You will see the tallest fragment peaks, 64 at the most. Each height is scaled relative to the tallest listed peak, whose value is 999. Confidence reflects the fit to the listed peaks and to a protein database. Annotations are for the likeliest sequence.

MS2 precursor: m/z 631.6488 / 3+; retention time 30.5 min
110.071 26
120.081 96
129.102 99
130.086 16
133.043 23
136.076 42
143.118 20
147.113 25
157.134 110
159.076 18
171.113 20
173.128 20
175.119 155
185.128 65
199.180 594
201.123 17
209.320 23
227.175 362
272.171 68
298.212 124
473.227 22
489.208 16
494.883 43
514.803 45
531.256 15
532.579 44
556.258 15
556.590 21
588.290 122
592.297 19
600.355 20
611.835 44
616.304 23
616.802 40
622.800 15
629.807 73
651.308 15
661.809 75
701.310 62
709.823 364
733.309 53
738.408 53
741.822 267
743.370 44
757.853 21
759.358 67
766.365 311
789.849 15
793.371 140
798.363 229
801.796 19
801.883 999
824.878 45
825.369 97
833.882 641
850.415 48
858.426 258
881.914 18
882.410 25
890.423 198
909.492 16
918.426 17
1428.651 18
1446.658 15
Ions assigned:
| m/z | ion |
|---|---|
| 175.119 | y(1) +R |
| 738.408 | y(5) |
| 588.290 | y(9)^2 |
| 661.809 | y(10)^2 +M(+15.99) |
| 741.822 | y(11)^2 +C(+57.02) |
| 798.363 | y(12)^2 +L |
| 532.579 | y(12)^3 |
| 833.882 | y(13)^2 +A |
| 556.258 | y(13)^3 |
| 890.423 | y(14)^2 +L |
| 227.175 | b(2) +IL |
| 298.212 | b(3) +A |
| 850.415 | y(6)-17 |
| 629.807 | y(10)-64^2 |
| 709.823 | y(11)-64^2 |
| 733.309 | y(11)-17^2 |
| 766.365 | y(12)-64^2 |
| 789.849 | y(12)-17^2 |
| 801.883 | y(13)-64^2 |
| 824.878 | y(13)-18^2 |
| 825.369 | y(13)-17^2 |
| 858.426 | y(14)-64^2 |
| 881.914 | y(14)-17^2 |
| 199.180 | a(2) |
| 157.134 | internal-LA-28 |
| 185.128 | internal-LA |
| 110.071 | immonium H |
| 133.043 | immonium C(cam) |
| 136.076 | immonium Y |
| 556.590 | y(13)^3 iso1 |
| 882.410 | y(14)-17^2 iso1 |
Best hit: ILALC(+57.02)M(+15.99)GNHELYMRR
How sure: confident, 99%
Modifications: carbamidomethylation on C5 and oxidation on M6
Elemental formula: C80H133N25O22S3
Precursor mass error: +1.4 ppm
Bonds covered: 8 of 14
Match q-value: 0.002
Measured neutral mass: 1891.925 Da

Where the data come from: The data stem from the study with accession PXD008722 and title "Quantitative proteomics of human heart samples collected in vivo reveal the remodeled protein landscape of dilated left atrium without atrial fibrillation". Organism(s): Homo sapiens. The sample: material: right atrium biopsy; clinical group: mitral valve regurgitation; fraction: 6. Peptides were generated by digestion with trypsin. The instrument was Q Exactive, and the fragmentation method was HCD.